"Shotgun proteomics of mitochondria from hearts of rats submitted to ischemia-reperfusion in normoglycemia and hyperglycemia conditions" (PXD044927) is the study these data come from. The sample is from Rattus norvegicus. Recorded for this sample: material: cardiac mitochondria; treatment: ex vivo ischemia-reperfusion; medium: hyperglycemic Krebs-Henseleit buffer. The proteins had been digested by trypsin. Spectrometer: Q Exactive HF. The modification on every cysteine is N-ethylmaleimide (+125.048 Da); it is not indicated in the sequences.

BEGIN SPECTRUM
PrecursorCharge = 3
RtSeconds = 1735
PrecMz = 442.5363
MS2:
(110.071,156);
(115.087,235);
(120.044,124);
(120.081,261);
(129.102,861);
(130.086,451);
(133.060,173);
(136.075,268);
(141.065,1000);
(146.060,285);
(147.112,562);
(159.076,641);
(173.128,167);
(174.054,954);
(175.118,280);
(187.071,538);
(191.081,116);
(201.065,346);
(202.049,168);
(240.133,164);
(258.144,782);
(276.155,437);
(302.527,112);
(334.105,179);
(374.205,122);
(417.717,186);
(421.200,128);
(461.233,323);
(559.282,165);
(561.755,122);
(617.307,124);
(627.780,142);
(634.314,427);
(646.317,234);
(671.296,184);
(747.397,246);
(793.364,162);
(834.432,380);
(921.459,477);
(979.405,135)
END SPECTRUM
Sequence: ADW(+31.99)SSLSRDEK - fairly confident
PTMs: dioxidation on W3
Chemical formula: C54H84N16O23
Calculated mass: 1324.5895 Da
Error: -1.8 ppm
Explained intensity: 54%
Backbone bonds with an ion: 8 of 10
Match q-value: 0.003
Protein's organism: Rattus norvegicus
Measured neutral mass: 1324.587 Da
Fragment ions:
129.102,y(1)-H2O+
130.086,y(1)-NH3+
147.112,y(1)+
159.076,a(2)+
187.071,b(2)+
258.144,y(2)-H2O+
276.155,y(2)+
334.105,internal DW(+31.99)
374.205,y(6)++
417.717,y(7)++
461.233,y(8)++
561.755,y(9)-NH3++
627.780,y(10)++
634.314,y(5)+
747.397,y(6)+
834.432,y(7)+
921.459,y(8)+